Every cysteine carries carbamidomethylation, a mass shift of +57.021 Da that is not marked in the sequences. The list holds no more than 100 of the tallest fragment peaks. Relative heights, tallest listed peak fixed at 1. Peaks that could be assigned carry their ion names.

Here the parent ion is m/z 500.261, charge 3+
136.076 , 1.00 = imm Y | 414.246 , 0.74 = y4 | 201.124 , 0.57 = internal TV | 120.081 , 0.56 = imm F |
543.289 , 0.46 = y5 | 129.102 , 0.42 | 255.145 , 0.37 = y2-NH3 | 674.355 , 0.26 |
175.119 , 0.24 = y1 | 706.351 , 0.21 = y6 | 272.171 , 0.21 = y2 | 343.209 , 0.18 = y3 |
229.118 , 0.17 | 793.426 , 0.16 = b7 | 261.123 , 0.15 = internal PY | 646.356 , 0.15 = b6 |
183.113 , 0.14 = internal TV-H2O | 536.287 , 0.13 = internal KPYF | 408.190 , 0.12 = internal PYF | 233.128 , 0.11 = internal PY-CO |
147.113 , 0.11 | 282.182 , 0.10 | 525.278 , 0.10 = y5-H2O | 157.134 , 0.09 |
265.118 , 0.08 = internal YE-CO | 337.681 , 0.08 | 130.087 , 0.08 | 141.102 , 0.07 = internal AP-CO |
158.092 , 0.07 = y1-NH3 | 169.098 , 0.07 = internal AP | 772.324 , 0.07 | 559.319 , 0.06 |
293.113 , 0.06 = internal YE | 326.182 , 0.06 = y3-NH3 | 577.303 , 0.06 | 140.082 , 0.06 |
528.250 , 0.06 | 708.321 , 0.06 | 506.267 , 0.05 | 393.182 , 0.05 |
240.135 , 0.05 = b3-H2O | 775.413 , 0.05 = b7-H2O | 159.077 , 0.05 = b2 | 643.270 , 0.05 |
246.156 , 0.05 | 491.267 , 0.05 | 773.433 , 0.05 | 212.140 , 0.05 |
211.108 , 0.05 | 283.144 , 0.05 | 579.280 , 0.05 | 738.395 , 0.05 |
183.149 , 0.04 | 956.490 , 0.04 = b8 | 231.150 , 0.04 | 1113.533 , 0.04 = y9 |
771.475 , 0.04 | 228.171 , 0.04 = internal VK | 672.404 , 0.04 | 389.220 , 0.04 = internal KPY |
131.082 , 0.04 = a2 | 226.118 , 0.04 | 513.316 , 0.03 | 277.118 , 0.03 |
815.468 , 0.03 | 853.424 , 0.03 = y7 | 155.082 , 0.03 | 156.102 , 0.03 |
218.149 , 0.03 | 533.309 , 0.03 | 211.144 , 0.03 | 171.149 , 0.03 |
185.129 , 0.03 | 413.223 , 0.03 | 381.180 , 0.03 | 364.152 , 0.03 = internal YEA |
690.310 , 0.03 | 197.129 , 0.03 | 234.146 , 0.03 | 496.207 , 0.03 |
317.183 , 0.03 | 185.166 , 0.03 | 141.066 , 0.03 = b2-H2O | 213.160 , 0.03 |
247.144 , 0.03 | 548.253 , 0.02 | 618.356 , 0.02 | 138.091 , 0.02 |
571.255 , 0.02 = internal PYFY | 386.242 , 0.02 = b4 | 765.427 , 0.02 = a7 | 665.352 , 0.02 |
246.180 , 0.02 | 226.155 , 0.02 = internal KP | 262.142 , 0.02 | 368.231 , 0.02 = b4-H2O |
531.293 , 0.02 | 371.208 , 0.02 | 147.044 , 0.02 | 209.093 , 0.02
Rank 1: GTVKPYFYEAAPR (99%)
Modified residues: none
Chemical formula: C71H103N17O19
Monoisotopic mass: 1497.7616 Da
Explained intensity: 67%
Bond coverage: 9 of 12
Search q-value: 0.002
Observed mass: 1497.761 Da
Cleavage: one end was not made by the enzyme

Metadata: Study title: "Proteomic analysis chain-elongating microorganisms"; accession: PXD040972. Sample details: organism: Clostridium kluyveri-dominated enrichment culture; material: cell pellet; medium: mineral medium. Protease used: trypsin. MS/MS on Q Exactive, fragmentation by HCD.